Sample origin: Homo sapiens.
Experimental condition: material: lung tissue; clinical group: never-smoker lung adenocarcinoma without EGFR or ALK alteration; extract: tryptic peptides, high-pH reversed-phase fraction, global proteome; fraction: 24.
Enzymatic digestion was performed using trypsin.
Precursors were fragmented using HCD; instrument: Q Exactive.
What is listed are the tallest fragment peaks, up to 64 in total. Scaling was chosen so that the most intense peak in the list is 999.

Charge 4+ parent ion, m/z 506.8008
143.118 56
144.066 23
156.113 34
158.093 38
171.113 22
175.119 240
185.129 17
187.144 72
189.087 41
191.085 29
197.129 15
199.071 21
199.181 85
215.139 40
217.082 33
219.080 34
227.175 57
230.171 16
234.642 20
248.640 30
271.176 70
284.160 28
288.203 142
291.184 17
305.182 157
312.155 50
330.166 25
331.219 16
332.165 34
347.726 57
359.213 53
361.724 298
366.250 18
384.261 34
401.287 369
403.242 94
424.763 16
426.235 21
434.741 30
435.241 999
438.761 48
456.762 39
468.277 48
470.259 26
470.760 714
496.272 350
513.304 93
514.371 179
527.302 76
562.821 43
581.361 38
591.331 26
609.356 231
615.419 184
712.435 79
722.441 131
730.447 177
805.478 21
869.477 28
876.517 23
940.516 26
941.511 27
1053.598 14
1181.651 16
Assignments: 143.118 is internal GI-CO, 158.093 is y1-NH3, 171.113 is internal GI, 175.119 is y1, 185.129 is internal AL, 187.144 is internal TL-CO, 189.087 is internal DT-CO, 191.085 is internal M(ox)A-CO, 197.129 is internal TL-H2O, 199.071 is internal DT-H2O, 199.181 is internal LL-CO, 215.139 is internal TL, 217.082 is internal DT, 219.080 is internal M(ox)A, 227.175 is internal LL, 230.171 is tag ion, 248.640 is b2^2, 271.176 is y2-NH3, 288.203 is y2, 305.182 is b3^2, 312.155 is internal IDT-H2O, 330.166 is internal IDT, 331.219 is a1, 332.165 is internal LM(ox)A, 359.213 is b1, 361.724 is b4^2, 384.261 is y3-NH3, 401.287 is y3, 426.235 is b5-H2O^2, 435.241 is b5^2, 468.277 is a2, 470.760 is b6^2, 496.272 is b2, 514.371 is y4, 527.302 is b7^2, 562.821 is b8^2, 581.361 is a3, 591.331 is b9^2, 609.356 is b3, 615.419 is y5, 712.435 is y6-H2O, 722.441 is b4, 730.447 is y6, 805.478 is b5-CH4SO, 869.477 is b5, 876.517 is b6-CH4SO, 940.516 is b6, 941.511 is b6 isotope, 1053.598 is b7, 1181.651 is b9
Top candidate: (tmt)-EHLLM(ox)ALAGIDTLLIR
Probability correct: 0.99
Modified residues: a TMT 6/10/11-plex tag on the N-terminus and oxidation on M5 | Chemical formula: C88[13C]4H159N22[15N]O25S | Calculated monoisotopic mass: 2023.1703 Da | Precursor error: +1.9 ppm | Intensity explained: 91% | Stretches of unproven order: none